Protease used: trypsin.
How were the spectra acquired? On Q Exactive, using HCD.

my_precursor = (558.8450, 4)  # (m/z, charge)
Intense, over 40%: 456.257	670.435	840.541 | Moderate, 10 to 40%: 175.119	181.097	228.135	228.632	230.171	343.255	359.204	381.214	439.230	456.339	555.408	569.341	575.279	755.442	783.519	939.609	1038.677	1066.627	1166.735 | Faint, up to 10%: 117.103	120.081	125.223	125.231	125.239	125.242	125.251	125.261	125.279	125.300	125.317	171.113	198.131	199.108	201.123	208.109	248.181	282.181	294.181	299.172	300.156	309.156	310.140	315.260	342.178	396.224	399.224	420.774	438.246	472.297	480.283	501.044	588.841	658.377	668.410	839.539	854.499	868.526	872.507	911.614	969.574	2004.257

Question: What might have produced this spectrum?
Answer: [TMT6plex]-LIVDLGVVQPTLSVLPPSR (confident)

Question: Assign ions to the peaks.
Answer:
y4 456.257
b4 670.435
b6 840.541
b7 939.609
b2 456.339
y5 569.341
y3 359.204
y10 1066.627
y7 755.442
b1 343.255
b3 555.408
y4-NH3 439.230
y1 175.119
b5 783.519
b8 1038.677
y4^2+ 228.632
cleaved tag 230.171
int. PT-H2O 181.097
int. VQ 228.135
b9 1166.735
int. PT 199.108
y8 868.526
y6 668.410
int. LG 171.113
y3-NH3 342.178
a7 911.614
y4-H2O 438.246
y9 969.574
y11-H2O^2+ 588.841
a1 315.260
int. LS 201.123
int. PTLS 399.224

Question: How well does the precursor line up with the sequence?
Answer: Error in ppm: +2.4 (calculated m/z 558.8437).